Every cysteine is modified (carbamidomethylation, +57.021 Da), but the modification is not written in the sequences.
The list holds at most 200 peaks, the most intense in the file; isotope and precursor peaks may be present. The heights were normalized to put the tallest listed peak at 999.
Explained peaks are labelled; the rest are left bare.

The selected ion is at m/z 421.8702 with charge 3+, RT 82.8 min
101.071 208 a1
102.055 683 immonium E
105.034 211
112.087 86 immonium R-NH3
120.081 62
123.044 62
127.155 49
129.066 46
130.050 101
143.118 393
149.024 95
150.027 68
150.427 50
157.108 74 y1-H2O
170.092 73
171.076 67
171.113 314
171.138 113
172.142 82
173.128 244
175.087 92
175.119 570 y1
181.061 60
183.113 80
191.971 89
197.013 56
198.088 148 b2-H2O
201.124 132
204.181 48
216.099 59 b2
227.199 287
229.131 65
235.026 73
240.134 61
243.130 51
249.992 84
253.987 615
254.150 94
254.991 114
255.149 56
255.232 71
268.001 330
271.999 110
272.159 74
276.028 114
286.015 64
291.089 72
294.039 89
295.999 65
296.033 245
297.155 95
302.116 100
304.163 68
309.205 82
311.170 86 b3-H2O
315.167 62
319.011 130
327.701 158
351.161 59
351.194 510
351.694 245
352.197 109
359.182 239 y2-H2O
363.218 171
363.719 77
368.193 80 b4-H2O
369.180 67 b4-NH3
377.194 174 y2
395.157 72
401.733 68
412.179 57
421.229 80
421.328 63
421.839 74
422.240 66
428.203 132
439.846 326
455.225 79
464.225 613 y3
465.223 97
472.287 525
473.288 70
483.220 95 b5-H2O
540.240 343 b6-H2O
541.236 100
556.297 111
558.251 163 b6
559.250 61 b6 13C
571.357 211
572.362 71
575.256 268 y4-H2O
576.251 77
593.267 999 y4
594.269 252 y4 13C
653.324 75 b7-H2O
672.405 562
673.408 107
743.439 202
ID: QSLGDGLESW(+15.99)R [good, 90%]
PTMs: oxidation on W10 | Molecular formula: C53H82N16O20 | Monoisotopic mass: 1262.5891 Da | Error: -0.3 ppm | Explained intensity: 34% | Backbone bonds with an ion: 6 of 10 | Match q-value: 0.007

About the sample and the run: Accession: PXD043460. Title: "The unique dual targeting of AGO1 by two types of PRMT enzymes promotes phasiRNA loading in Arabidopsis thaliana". Source organism: Arabidopsis thaliana. Recorded for this sample: extract: in-gel trypsin digest. Enzyme used for proteolysis: trypsin. Instrument = Q Exactive.